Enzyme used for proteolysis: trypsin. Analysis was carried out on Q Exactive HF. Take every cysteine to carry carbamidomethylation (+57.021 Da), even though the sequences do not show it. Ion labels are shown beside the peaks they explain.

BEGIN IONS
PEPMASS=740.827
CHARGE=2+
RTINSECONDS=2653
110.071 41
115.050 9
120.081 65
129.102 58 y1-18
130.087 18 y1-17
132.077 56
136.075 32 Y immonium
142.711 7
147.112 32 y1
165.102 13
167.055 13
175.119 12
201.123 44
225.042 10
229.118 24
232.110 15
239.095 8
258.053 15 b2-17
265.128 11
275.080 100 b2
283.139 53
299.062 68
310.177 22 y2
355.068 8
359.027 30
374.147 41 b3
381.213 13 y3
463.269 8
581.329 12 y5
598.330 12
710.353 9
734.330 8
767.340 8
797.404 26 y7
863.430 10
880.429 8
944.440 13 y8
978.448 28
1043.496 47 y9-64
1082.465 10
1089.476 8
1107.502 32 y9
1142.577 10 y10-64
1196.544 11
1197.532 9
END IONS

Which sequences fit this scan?
NCVYM(ox)SESLAYK (prob. 0.99)